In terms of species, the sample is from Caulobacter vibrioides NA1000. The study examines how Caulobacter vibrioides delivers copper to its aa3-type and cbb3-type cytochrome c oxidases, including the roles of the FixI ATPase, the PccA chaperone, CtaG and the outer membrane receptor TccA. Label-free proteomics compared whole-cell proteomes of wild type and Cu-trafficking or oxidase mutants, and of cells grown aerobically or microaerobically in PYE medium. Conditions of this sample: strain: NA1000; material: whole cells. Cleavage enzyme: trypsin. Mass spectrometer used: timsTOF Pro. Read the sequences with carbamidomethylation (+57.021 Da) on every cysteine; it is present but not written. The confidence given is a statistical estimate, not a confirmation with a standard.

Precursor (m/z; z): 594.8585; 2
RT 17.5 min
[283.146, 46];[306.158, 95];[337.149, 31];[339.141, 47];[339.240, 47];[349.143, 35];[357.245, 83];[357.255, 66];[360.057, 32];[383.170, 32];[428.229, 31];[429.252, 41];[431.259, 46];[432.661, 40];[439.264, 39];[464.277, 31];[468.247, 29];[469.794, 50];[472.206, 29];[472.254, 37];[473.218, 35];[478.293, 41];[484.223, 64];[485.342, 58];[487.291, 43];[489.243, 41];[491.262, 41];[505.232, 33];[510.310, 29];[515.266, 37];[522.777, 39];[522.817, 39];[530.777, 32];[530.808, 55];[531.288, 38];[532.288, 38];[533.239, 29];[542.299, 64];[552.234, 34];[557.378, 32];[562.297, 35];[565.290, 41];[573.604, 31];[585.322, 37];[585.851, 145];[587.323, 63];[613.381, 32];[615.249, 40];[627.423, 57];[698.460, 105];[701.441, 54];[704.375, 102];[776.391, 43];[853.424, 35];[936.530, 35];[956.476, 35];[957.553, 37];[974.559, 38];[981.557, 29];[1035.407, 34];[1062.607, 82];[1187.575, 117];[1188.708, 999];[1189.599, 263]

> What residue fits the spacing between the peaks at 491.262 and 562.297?
Taking the difference yields 71.035, in agreement with alanine (A), residue mass 71.037.

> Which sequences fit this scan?
KSQFAAAKPLK
Chance of being right: 99%
Other contenders: n/a

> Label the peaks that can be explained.
y3-H2O+ at 339.240; y3+ at 357.245; y4+ at 485.342; y9++ at 487.291; b4+ at 491.262; y10++ at 530.808; b5+ at 562.297; parent-H2O++ at 585.851; y6+ at 627.423; y7+ at 698.460; b7+ at 704.375; parent+ at 1188.708